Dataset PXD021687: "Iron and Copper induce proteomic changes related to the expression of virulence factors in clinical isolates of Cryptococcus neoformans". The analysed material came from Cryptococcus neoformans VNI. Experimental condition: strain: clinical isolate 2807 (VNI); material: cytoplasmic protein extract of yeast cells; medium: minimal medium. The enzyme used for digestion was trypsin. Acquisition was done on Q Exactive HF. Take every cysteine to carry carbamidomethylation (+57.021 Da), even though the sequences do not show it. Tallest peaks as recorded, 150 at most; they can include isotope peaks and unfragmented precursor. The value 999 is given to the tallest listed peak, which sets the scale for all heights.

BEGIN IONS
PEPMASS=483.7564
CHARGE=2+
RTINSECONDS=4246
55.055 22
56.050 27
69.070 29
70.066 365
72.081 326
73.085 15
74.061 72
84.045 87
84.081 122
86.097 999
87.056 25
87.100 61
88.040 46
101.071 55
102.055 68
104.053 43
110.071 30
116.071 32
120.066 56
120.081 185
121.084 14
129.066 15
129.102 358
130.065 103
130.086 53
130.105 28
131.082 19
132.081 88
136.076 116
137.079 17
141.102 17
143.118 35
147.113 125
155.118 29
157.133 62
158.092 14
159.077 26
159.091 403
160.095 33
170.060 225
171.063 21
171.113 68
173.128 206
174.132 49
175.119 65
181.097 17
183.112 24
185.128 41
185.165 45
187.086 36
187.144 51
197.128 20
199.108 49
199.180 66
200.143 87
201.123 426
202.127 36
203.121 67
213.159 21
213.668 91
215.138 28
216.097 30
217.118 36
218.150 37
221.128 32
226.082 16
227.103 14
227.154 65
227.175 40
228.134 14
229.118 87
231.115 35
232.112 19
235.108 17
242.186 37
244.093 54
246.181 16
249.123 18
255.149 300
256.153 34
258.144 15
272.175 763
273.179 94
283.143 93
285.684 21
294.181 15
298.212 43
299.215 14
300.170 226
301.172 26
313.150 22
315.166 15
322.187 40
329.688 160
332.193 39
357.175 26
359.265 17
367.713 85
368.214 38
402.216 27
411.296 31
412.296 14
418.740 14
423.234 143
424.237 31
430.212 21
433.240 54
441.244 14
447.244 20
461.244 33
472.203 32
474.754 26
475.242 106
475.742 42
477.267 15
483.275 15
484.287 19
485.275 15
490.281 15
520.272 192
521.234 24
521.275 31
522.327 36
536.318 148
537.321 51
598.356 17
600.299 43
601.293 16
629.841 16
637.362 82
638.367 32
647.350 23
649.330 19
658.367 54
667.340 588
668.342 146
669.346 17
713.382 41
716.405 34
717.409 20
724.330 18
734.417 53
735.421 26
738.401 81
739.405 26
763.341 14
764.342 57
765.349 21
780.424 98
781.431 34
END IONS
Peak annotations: Imm-T = 74.06, Imm-K-NH3 = 84.08, Imm-L/I = 86.10, Imm-N = 87.06, Imm-L/I iso1 = 87.10, Imm-F = 120.08, Imm-F iso1 = 121.08, y1-H2O = 129.10, y1-NH3 = 130.09, y1-H2O iso1 = 130.11, y1 = 147.11, Imm-W = 159.09, Imm-W iso1 = 160.10, y2-NH3 = 201.12, y2-NH3 iso1 = 202.13, int(TN) = 216.10, y2 = 218.15, int(FS) = 235.11, a2 = 272.18, a2 iso1 = 273.18, b2 = 300.17, b2 iso1 = 301.17, y3-NH3 = 315.17, y3 = 332.19, y4 = 433.24, precursor-H2O++ = 474.75, precursor-NH3++ = 475.24, precursor-NH3++ iso1 = 475.74, y5 = 520.27, y5 iso1 = 521.28, y6-H2O = 649.33, y6 = 667.34, y6 iso1 = 668.34, y6 iso2 = 669.35, y7 = 780.42, y7 iso1 = 781.43
Candidates, best first: {"WLFSTNAK": "99%"}
Molecular formula: C46H67N11O12
Precursor error: +1.2 ppm
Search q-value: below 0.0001
Source protein: Cytochrome c oxidase subunit 1 (COI, Q85SZ7)